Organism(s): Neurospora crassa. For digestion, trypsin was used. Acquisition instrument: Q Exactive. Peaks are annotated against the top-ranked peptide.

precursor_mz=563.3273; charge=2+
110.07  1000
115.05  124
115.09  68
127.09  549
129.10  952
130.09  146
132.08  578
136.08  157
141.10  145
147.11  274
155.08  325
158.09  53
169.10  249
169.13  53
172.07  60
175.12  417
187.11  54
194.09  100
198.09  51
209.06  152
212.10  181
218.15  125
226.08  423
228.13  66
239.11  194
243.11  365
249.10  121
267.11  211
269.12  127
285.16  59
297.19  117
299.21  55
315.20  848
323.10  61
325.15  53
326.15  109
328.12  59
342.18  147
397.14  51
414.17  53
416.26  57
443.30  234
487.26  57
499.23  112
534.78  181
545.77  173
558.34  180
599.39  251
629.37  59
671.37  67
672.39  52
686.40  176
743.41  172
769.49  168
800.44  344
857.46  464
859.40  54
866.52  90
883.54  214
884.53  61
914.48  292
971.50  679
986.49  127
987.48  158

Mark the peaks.
129.10: y(1)-H2O | 315.20: y(3) | 226.08: b(2)-NH3 | 243.11: b(2) | 147.11: y(1) | 599.39: y(6) | 443.30: y(4) | 883.54: y(9) | 769.49: y(8) | 342.18: internal-NGLG | 130.09: y(1)-NH3 | 218.15: y(2) | 297.19: y(3)-H2O | 228.13: internal-GLG | 285.16: internal-NGL | 414.17: b(4) | 397.14: b(4)-NH3

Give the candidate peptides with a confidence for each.
NQNGLGVKPAK
Chance of being right: 90%
Alternatives: nothing close

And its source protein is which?
Delta-12 fatty acid desaturase (ods, Q7S463), residues 466 to 476.

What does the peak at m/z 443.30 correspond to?
m/z 443.30 = y(4); the last 4 residues (KPAK), charge 1+.

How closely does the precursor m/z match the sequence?
The theoretical value, m/z 563.3224, yields a relative error of +8.7 ppm.

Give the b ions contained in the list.
b2 and b4.